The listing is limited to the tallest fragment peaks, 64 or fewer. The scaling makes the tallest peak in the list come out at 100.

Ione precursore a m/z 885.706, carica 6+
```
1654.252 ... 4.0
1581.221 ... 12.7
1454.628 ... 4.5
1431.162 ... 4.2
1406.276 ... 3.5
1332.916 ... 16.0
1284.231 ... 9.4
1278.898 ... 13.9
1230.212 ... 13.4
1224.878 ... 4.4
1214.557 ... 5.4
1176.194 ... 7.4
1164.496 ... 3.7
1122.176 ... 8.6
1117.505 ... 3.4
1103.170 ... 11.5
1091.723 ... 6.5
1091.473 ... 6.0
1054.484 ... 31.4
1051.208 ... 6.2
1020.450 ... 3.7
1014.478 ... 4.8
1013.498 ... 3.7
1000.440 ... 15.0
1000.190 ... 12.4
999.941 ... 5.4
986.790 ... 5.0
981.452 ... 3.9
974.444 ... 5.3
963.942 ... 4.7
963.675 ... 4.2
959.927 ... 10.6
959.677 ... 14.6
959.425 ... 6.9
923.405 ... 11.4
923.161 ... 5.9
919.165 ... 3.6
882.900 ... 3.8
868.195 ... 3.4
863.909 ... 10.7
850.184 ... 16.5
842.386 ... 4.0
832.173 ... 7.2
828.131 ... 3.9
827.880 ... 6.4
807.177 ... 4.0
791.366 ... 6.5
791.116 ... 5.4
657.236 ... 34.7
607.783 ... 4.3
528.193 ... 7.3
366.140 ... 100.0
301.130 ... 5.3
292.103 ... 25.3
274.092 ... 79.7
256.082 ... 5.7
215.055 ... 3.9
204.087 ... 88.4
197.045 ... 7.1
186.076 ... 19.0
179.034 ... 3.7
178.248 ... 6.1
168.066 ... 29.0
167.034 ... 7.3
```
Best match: HYTN[Glycan:HexNAc4Hex5Fuc1NeuAc2]SSQDVTVPC[Carbamidomethyl]RVPPPPPC[Carbamidomethyl]C[Carbamidomethyl]HPR (90%)
PTMs: an N-glycan of composition HexNAc4Hex5Fuc1NeuAc2 on N4, carbamidomethylation on C13, carbamidomethylation on C21 and carbamidomethylation on C22 | Chemical formula: C215H338N46O103S3 | Calculated mass: 5308.1787 Da | Bonds covered: 7 of 24 | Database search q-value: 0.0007 | Neutral mass: 5308.192 Da | Residues the ladder does not order: H1-Y2, T3-D8, V9-V11, P12-V15, P19-R25
Peak labels:
mz,ion
168.07,HexNAc-2H2O oxonium
186.08,HexNAc-H2O oxonium
204.09,HexNAc oxonium
274.09,NeuAc-H2O oxonium
292.10,NeuAc oxonium
301.13,b2+
366.14,HexHexNAc oxonium
528.19,Hex2HexNAc oxonium
607.78,y10++
657.24,HexHexNAcNeuAc oxonium
791.12,Y1++++
791.37,Y1++++ M+1
863.91,y14++
923.41,y7+
986.79,Y0+++
1013.50,y17++
1020.45,y8+
1054.48,Y1+++
1103.17,Y1+Fuc+++
1117.51,y9+
1122.18,Y2+++
1176.19,Y3+++
1214.56,y10+
1230.21,Y4+++
1284.23,Y5+++
1581.22,Y1++
1654.25,Y1+Fuc++

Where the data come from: The sample was prepared from Homo sapiens. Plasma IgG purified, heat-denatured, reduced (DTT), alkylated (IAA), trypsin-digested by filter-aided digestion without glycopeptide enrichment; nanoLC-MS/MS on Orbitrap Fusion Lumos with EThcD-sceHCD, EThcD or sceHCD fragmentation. Recorded for this sample: material: blood plasma IgG; clinical group: healthy control. The proteins had been digested by trypsin. Mass spectrometer Orbitrap Fusion Lumos, fragmentation HCD.